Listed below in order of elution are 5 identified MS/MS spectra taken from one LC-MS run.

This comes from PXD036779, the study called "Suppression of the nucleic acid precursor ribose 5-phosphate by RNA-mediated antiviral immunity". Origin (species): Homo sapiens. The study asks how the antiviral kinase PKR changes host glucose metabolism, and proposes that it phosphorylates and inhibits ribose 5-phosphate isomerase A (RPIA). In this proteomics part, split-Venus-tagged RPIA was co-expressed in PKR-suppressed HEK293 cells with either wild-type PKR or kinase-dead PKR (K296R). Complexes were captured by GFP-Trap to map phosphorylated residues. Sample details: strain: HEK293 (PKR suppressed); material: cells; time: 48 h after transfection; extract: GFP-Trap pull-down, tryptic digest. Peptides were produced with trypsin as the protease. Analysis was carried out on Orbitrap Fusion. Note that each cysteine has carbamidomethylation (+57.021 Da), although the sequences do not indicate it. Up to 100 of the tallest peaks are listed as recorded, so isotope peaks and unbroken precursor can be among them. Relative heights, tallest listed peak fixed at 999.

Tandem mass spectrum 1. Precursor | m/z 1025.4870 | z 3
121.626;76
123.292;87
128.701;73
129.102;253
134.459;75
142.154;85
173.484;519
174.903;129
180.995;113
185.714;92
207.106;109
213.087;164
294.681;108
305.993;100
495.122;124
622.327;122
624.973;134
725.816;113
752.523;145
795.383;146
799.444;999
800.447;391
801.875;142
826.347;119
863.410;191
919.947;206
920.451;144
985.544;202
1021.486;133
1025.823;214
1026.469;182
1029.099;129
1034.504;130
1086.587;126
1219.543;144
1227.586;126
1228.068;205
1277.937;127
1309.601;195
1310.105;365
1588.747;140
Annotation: 129.102 [y1-H2O], 213.087 [b2-H2O], 799.444 [y8], 800.447 [y8 iso1], 863.410 [y16²⁺], 919.947 [y17²⁺], 920.451 [y17²⁺ iso1], 985.544 [y10], 1086.587 [y11], 1219.543 [b10-NH3], 1588.747 [y15]
Possible peptides:
1. ETVKYEEELDLHDEEETSVPGRPGSTK: 0.90
Monoisotopic mass: 3073.4364 Da; Error: +0.9 ppm; Bonds covered: 6 of 26; Species: Homo sapiens; Residues the ladder does not order: E1-D10, D13-E16, S18-V19, P20-K27

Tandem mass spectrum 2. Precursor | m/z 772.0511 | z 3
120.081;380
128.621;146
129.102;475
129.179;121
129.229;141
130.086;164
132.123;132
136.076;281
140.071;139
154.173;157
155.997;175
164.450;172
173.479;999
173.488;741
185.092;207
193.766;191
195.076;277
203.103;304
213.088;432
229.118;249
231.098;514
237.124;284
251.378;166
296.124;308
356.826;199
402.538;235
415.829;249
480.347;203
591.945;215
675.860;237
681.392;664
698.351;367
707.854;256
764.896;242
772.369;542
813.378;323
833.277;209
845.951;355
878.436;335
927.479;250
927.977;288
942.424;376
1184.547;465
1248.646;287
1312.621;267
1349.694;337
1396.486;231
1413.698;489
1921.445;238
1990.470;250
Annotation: 120.081 [imm F], 129.102 [y1-H2O], 130.086 [y1-NH3], 203.103 [a2], 213.088 [b2-H2O], 231.098 [b2], 698.351 [y5], 813.378 [y6], 927.479 [y15²⁺], 927.977 [y15²⁺ iso1], 942.424 [y7], 1184.547 [y9], 1248.646 [y10-CH4SO], 1349.694 [y11-CH4SO], 1413.698 [y11]
Possible peptides:
1. ETTEVDLLTKELEDFEM(+15.99)KK: 0.90
Monoisotopic mass: 2313.1298 Da; Error: +0.7 ppm; Bonds covered: 7 of 18; Species: Homo sapiens; Residues the ladder does not order: E1-T2, T3-E4, V5-L8, T9-K10, E11-L12, F15-K19

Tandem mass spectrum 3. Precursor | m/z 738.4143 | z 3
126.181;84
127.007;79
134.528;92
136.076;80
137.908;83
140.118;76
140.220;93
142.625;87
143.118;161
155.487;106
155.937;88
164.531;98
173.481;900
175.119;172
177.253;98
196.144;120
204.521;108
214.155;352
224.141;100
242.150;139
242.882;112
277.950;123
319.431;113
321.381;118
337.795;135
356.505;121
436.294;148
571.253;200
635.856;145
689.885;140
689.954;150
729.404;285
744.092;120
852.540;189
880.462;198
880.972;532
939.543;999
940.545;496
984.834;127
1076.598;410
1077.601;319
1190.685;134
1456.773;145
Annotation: 175.119 [y1], 214.155 [a2], 224.141 [b2-H2O], 242.150 [b2], 436.294 [b4-H2O], 571.253 [int(PELCA)], 729.404 [y6], 880.462 [y15²⁺], 939.543 [y8], 940.545 [y8 iso1], 1076.598 [y9], 1077.601 [y9 iso1]
Possible peptides:
1. QILVPELCAIHPIPASLWR: 0.90
Monoisotopic mass: 2212.2191 Da; Error: +0.9 ppm; Bonds covered: 6 of 18; Species: Homo sapiens; Residues the ladder does not order: Q1-I2, L3-V4, P5-I10, P12-I13, P14-W18

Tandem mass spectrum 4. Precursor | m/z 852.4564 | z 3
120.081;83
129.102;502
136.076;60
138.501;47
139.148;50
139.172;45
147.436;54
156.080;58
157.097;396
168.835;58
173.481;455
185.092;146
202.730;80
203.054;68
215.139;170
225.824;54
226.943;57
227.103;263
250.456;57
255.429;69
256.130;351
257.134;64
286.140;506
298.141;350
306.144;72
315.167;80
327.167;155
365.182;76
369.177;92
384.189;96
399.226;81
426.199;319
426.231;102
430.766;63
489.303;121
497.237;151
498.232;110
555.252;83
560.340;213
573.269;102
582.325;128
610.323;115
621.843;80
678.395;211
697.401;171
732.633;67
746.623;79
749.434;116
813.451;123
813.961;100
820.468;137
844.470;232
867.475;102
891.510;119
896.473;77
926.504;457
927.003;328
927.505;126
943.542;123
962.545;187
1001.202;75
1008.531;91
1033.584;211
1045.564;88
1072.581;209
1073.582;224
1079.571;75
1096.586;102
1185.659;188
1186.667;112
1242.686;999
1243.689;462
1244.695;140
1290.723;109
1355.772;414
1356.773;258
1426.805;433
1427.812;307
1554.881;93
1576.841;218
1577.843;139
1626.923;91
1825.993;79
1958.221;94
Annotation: 120.081 [imm F], 129.102 [a2], 157.097 [b2], 215.139 [int(IT)], 227.103 [int(PE)], 286.140 [b3], 298.141 [int(PEA)], 306.144 [int(TGF)], 399.226 [b4], 426.199 [int(PEAQ)], 489.303 [y5], 497.237 [int(PEAQA)], 560.340 [y6], 610.323 [int(PEAQAL)], 621.843 [y12²⁺], 678.395 [y13²⁺], 697.401 [y7], 813.451 [y16²⁺], 813.961 [y16²⁺ iso1], 844.470 [y8], 926.504 [y18²⁺], 927.003 [y18²⁺ iso1], 927.505 [y18²⁺ iso2], 943.542 [y9], 1072.581 [y10], 1073.582 [y10 iso1], 1185.659 [y11], 1186.667 [y11 iso1], 1242.686 [y12], 1243.689 [y12 iso1], 1244.695 [y12 iso2], 1355.772 [y13], 1356.773 [y13 iso1], 1426.805 [y14], 1427.812 [y14 iso1], 1554.881 [y15]
Possible peptides:
1. GVEITGFPEAQALGLEVFHAGTALK: 0.99
Monoisotopic mass: 2554.3431 Da; Error: +1.7 ppm; Bonds covered: 16 of 24; Species: Homo sapiens; Residues the ladder does not order: G1-V2, T5-F7, P8-E9, G21-K25

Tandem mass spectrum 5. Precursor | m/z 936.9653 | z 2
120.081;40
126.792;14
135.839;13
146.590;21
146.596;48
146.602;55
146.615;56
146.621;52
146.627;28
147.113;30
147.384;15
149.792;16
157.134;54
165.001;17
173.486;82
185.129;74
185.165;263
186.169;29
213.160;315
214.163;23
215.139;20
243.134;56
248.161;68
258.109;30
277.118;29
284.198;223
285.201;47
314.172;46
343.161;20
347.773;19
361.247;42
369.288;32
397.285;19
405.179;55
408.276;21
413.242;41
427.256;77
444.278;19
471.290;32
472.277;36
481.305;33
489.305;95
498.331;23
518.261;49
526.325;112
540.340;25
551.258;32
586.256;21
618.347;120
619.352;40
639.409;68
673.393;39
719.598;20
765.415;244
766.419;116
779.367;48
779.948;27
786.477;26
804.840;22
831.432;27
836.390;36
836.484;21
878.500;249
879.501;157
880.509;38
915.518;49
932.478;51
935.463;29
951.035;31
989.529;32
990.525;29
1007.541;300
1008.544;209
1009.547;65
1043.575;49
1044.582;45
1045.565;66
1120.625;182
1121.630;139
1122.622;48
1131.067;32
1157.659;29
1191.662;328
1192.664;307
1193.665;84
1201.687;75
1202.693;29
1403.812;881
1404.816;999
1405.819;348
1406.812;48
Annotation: 147.113 [y1], 284.198 [b3], 285.201 [b3 iso1], 361.247 [y3], 472.277 [y4-H2O], 618.347 [y5], 619.352 [y5 iso1]
Possible peptides:
1. ILGVCGM(+15.99)HPHHQETLK: 0.90
Monoisotopic mass: 1871.9135 Da; Error: +1.4 ppm; Bonds covered: 4 of 15; Species: Homo sapiens; Residues the ladder does not order: I1-G3, V4-H11, Q12-E13, T14-L15